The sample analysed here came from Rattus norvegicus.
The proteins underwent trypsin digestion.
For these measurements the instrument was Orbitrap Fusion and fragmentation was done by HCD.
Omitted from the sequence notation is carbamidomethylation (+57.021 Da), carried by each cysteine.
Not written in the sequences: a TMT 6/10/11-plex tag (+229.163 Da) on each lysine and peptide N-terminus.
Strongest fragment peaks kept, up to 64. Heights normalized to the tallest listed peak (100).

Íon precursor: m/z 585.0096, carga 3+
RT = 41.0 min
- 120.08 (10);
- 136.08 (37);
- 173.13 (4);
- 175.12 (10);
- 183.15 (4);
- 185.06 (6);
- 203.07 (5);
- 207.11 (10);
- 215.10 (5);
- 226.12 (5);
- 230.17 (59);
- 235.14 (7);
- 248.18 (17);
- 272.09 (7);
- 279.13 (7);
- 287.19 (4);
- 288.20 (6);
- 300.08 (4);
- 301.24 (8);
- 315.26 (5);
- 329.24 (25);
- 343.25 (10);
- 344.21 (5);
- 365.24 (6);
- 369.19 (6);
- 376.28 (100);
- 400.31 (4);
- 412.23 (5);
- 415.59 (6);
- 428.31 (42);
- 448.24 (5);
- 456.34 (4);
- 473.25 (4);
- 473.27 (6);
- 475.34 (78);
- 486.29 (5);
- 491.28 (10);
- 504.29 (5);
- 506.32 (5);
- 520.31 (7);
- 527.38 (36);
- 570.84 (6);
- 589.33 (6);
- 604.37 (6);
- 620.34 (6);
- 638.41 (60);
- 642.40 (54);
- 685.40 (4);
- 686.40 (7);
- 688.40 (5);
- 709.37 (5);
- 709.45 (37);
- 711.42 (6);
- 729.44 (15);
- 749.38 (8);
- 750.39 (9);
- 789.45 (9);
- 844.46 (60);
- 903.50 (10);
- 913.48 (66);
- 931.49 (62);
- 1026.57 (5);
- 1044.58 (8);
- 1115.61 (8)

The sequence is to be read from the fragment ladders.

The precursor has m/z 585.0096 and charge 3+, which gives a neutral mass of 1752.007 Da.

We read the y series from the C-terminus, starting from water plus a proton (19.018):
y1 376.28: +357.26 = K(+229.16)
y2 475.34: +99.06 = V
y3 638.41: +163.07 = Y
y4 709.45: +71.04 = A
Between the last y ion and the whole peptide (MH+): 1043.56 = a gap of unknown composition

For the b series, read from the N-terminus and start from a proton (1.007):
b1 329.24: +328.23 = V with the terminal +229.16
b2 428.31: +99.07 = V
b3 527.38: +99.07 = V
b4 642.40: +115.02 = D
b5 729.44: +87.04 = S
b6 844.46: +115.02 = D
b7 931.49: +87.03 = S
b8 1044.58: +113.09 = L/I
b9 1115.61: +71.03 = A
From the final b ion to the full peptide (MH+, water subtracted): 619.39 = a gap of unknown composition

Peptide: VVVDSDSLAYVK | calculated mass: 1752.007 Da. The steps do not tell L from I, so the letters chosen there are not shown by the ladders.

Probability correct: 0.99
Matched peaks: Y immonium = 136.08; int. DS-H2O = 185.06; int. DS = 203.07; int. VD = 215.10; tag ion = 230.17; a(1)+ = 301.24; b(1)+ = 329.24; y(1)+ = 376.28; a(2)+ = 400.31; b(2)+ = 428.31; y(2)+ = 475.34; b(3)+ = 527.38; y(3)+ = 638.41; b(4)+ = 642.40; y(4)+ = 709.45; b(5)-H2O+ = 711.42; b(5)+ = 729.44; b(6)+ = 844.46; a(7)+ = 903.50; b(7)-H2O+ = 913.48; b(7)+ = 931.49; b(8)-H2O+ = 1026.57; b(8)+ = 1044.58; b(9)+ = 1115.61